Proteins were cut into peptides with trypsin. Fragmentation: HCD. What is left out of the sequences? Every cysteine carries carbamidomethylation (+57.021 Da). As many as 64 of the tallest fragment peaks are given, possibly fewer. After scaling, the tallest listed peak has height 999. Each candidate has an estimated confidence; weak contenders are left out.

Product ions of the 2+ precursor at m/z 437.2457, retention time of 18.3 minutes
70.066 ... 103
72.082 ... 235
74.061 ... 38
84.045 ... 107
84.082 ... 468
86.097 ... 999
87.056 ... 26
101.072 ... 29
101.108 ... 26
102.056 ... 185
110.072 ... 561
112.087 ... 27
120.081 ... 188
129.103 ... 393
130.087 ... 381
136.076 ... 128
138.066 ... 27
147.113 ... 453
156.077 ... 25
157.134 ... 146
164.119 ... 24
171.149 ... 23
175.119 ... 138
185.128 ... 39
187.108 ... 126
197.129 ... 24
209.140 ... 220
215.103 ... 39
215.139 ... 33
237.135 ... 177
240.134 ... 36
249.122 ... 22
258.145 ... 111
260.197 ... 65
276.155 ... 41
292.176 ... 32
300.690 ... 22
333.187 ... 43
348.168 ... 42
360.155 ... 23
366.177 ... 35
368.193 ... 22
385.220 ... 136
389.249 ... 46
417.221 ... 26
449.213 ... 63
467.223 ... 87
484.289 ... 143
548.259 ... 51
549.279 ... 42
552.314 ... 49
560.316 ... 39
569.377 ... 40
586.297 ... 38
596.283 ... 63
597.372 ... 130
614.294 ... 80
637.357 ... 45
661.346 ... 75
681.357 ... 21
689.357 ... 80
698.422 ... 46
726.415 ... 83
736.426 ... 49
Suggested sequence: HVETFLK 0.99
Mods: none | Explained intensity: 69% | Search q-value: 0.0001 | Observed mass: 872.477 Da | Order not shown by the fragments: none
Marked peaks:
70.066 ... 103 = none
72.082 ... 235 = imm. V
74.061 ... 38 = imm. T
84.045 ... 107 = imm. E-H2O
84.082 ... 468 = imm. K-NH3
86.097 ... 999 = imm. L/I
87.056 ... 26 = none
101.072 ... 29 = none
101.108 ... 26 = imm. K
102.056 ... 185 = imm. E
110.072 ... 561 = imm. H
112.087 ... 27 = none
120.081 ... 188 = imm. F
129.103 ... 393 = y1-H2O
130.087 ... 381 = y1-NH3
136.076 ... 128 = none
138.066 ... 27 = none
147.113 ... 453 = y1
156.077 ... 25 = none
157.134 ... 146 = none
164.119 ... 24 = none
171.149 ... 23 = none
175.119 ... 138 = none
185.128 ... 39 = none
187.108 ... 126 = none
197.129 ... 24 = none
209.140 ... 220 = a2
215.103 ... 39 = none
215.139 ... 33 = none
237.135 ... 177 = b2
240.134 ... 36 = none
249.122 ... 22 = int. TF
258.145 ... 111 = none
260.197 ... 65 = y2
276.155 ... 41 = none
292.176 ... 32 = none
300.690 ... 22 = none
333.187 ... 43 = none
348.168 ... 42 = b3-H2O
360.155 ... 23 = none
366.177 ... 35 = b3
368.193 ... 22 = none
385.220 ... 136 = none
389.249 ... 46 = none
417.221 ... 26 = none
449.213 ... 63 = b4-H2O
467.223 ... 87 = b4
484.289 ... 143 = none
548.259 ... 51 = none
549.279 ... 42 = none
552.314 ... 49 = none
560.316 ... 39 = none
569.377 ... 40 = none
586.297 ... 38 = a5
596.283 ... 63 = b5-H2O
597.372 ... 130 = none
614.294 ... 80 = b5
637.357 ... 45 = y5
661.346 ... 75 = none
681.357 ... 21 = none
689.357 ... 80 = none
698.422 ... 46 = none
726.415 ... 83 = none
736.426 ... 49 = y6